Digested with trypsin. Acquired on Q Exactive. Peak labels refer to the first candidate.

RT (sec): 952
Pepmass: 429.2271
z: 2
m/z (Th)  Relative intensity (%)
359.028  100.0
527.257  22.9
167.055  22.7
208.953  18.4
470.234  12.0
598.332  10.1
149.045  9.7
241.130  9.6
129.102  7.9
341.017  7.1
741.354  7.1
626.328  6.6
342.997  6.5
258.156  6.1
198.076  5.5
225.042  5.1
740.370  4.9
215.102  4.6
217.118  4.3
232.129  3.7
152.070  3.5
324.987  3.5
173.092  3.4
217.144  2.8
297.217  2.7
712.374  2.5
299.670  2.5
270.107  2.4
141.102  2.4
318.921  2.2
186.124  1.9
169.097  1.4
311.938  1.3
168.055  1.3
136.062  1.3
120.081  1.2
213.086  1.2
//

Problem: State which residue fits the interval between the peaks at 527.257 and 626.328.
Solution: Peak-to-peak difference 99.071; matches valine (V), residue mass 99.068.

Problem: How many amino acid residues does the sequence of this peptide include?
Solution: Length: 8 residues.

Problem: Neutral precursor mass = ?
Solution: The value is 856.440 Da, the product of (m/z − 1.00728) and 2.

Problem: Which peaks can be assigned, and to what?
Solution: y2 at 232.129, b2 at 258.156, b4 at 470.234, b5 at 527.257, b6 at 626.328, b7 at 740.370, y2-17 at 215.102, b2-17 at 241.130, a6 at 598.332, a7 at 712.374, internal PDG at 270.107

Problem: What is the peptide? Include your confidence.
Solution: TRPDGVNV, probability 0.98

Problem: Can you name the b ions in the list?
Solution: b2, b4, b5, b6 and b7.

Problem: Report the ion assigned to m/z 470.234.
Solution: The ion b4 gives the peak at m/z 470.234; it corresponds to the first 4 residues (TRPD), charge 1+.

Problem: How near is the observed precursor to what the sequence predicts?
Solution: Referenced to the computed m/z of 429.2274, the error is -0.7 ppm.